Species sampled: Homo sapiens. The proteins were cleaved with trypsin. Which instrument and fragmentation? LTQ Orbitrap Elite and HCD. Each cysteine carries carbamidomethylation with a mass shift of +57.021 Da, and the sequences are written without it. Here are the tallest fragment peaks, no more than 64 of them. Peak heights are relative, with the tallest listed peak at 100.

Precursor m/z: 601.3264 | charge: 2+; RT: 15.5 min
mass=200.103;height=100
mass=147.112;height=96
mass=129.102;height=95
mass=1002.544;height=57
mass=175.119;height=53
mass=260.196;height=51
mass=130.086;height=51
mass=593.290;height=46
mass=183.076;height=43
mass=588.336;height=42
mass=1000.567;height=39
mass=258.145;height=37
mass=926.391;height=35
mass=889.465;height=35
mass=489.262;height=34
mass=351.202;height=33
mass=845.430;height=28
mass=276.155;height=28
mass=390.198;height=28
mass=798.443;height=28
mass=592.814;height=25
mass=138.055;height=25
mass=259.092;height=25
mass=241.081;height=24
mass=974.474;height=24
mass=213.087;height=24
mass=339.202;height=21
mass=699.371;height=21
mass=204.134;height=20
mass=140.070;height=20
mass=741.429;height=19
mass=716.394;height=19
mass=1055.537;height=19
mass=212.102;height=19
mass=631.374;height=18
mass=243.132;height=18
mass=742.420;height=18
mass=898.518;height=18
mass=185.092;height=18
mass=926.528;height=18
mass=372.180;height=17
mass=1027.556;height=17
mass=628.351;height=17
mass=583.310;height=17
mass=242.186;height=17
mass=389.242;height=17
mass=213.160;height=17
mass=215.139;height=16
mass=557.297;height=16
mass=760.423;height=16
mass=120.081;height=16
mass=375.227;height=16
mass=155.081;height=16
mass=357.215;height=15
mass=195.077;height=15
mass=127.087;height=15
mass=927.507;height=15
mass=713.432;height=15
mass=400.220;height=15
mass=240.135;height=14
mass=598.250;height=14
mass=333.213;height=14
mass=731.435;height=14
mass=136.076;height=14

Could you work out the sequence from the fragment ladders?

The precursor, m/z 601.3264 with charge state 2+, has neutral mass 1200.638 Da.

y series, read from the C-terminus, starting from water plus a proton (19.018):
y1 147.112: +128.094 = K
y2 276.155: +129.043 = E
y3 390.198: +114.043 = N
y5 631.374: +241.176 = possibly K + L/I
y6 760.423: +129.049 = E
y7 889.465: +129.042 = E
y8 1002.544: +113.079 = L/I
The gap from the last y ion to the whole peptide (MH+) is 199.10, which corresponds to possibly A + Q

Start at 1.007 (a proton) and follow the b series from the N-terminus:
b2 200.103: +199.096 = possibly A + Q
b 1055.537: +855.434 = an unassigned stretch
Final b -> MH+ less water: 128.10 = K

From these steps alone: [199.096 Da]LEE[241.176 Da]NEK. L stands for leucine or isoleucine, which have the same mass.

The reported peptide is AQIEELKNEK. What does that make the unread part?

- AQ: calculated 199.096, observed 199.096
- LK: calculated 241.179, observed 241.176
Calculated mass 1200.635 Da; observed 1200.638 Da.

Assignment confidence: 99%
Annotation:
129.102	y1-H2O+
130.086	y1-NH3+
147.112	y1+
183.076	b2-NH3+
200.103	b2+
258.145	y2-H2O+
276.155	y2+
390.198	y3+
557.297	y9-NH3++
592.814	prec-NH3++
631.374	y5+
760.423	y6+
889.465	y7+
1002.544	y8+
1055.537	b9+
Probably mixed in: QTEEQVNDLK, charge 2, m/z 602.30; its peaks: y2+ 260.196, y5+ 588.336, y6+ 716.394, y7+ 845.430, y8+ 974.474